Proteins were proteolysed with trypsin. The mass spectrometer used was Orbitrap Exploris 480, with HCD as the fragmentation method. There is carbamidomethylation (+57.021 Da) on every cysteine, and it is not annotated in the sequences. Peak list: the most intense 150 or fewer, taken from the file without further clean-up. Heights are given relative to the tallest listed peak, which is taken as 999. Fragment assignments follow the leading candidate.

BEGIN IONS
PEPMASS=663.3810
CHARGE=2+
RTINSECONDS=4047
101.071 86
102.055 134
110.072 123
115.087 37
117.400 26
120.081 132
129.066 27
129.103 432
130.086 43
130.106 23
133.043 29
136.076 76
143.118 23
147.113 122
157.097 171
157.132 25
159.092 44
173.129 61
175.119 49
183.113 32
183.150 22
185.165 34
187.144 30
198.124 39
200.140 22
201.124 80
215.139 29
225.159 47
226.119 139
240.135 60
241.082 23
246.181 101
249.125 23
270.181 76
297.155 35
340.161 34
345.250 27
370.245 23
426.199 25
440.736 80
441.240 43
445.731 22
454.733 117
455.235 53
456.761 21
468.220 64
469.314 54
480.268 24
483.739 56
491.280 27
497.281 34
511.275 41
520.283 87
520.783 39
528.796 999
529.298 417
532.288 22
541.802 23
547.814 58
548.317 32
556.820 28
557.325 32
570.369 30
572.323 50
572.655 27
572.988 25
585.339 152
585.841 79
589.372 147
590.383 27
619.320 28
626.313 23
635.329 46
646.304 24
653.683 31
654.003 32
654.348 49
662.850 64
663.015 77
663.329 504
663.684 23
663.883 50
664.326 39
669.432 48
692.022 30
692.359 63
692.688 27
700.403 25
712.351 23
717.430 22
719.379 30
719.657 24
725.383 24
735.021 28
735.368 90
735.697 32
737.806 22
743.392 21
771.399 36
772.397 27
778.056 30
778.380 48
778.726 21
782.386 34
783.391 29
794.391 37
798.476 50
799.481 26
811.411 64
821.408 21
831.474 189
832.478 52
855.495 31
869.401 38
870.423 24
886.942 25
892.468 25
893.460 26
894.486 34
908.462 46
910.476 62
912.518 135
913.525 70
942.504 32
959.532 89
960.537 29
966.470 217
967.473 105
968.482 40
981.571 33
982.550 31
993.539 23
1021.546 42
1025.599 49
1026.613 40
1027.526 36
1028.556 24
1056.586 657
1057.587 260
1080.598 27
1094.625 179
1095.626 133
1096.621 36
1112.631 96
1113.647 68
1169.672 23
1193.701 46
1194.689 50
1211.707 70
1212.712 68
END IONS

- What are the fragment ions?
  y1 = 147.113, y2 = 246.181, y3 = 345.250, y5 = 589.372, y6 = 717.430, y7 = 831.474, y8 = 959.532, y8(2+) = 480.268, y9 = 1056.586, y9(2+) = 528.796, y10 = 1169.672, y10(2+) = 585.339, b2 = 157.097, b3 = 270.181, y1-NH3 = 130.086, y6-NH3 = 700.403, y8-NH3 = 942.504, y9-NH3(2+) = 520.283, b7-H2O = 719.379, a2 = 129.103, PQ-CO internal = 198.124, PQ internal = 226.119, PQN internal = 340.161, PQNQ internal = 468.220, imm. Q = 101.071, imm. F = 120.081, a2 iso1 = 130.106, y9-NH3(2+) iso1 = 520.783, y9(2+) iso1 = 529.298, y10(2+) iso1 = 585.841, y7 iso1 = 832.478, y8 iso1 = 960.537, y9 iso1 = 1057.587

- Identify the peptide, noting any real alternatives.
  GVLPQNQPFVVK
Chance of being right: 99%

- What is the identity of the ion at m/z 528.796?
  m/z 528.796 = y9(2+); the last 9 residues (PQNQPFVVK), charge 2+.

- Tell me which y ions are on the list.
  y1, y2, y3, y5, y6, y7, y8, y9 and y10.

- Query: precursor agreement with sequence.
  Theoretical m/z 663.3824; mass error -2.2 ppm.